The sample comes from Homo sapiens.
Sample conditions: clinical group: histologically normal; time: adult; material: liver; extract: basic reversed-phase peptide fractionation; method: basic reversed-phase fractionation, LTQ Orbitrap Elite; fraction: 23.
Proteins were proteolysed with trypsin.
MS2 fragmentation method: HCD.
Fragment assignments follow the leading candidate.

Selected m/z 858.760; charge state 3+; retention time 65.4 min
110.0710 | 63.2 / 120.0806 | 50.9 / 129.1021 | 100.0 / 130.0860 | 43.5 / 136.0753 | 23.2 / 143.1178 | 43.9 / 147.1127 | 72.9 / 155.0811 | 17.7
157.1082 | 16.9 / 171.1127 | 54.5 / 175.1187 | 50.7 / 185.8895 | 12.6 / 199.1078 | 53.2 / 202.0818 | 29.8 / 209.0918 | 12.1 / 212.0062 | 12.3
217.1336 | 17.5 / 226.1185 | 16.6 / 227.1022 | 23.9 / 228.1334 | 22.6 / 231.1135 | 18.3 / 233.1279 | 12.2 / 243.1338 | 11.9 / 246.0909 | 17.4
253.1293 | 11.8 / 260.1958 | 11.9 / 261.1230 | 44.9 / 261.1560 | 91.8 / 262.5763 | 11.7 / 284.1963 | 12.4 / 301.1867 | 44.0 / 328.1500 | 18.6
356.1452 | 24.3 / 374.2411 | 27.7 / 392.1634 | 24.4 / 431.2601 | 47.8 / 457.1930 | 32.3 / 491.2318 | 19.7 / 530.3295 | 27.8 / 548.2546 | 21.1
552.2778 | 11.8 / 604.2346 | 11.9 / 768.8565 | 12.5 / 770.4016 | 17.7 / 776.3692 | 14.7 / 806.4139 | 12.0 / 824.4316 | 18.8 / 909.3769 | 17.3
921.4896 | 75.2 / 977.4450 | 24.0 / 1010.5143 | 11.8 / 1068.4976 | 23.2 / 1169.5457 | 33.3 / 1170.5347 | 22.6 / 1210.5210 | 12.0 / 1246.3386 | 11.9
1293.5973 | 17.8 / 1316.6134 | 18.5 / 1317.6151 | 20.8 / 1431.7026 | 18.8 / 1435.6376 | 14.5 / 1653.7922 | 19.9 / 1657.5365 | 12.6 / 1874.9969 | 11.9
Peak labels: 147.1127 y1, 261.1560 y2, 374.2411 y3, 431.2601 y4, 530.3295 y5, 824.4316 y7, 921.4896 y8, 199.1078 b2, 328.1500 b3, 457.1930 b4, 1169.5457 b10, 1316.6134 b11, 1653.7922 b14, 129.1021 y1-H2O, 130.0860 y1-NH3, 768.8565 b13-H2O²⁺, 171.1127 a2, 209.0918 internal-PE-H2O, 227.1022 internal-PE, 228.1334 internal-IN, 233.1279 internal-PY-CO, 243.1338 internal-EL, 261.1230 internal-PY, 356.1452 internal-PEE, 392.1634 internal-PYM, 491.2318 internal-VPYM, 548.2546 internal-PYMVG, 110.0710 Imm-H, 120.0806 Imm-F, 136.0753 Imm-Y, 1317.6151 b11 M+1
Sequences that fit:
- TPEELQAERN(deam)FHTVPYMVGINK (prob. 0.85)
- TPEELQ(deam)AERNFHTVPYMVGINK (prob. 0.15)
The site of the modification is ambiguous.
Molecular formula: C114H176N30O36S | Monoisotopic mass: 2573.2584 Da | Protein's organism: Homo sapiens | Measured neutral mass: 2573.258 Da | Residues whose order the peaks leave open: T1-P2, L5-N10, H12-V14, Y16-M17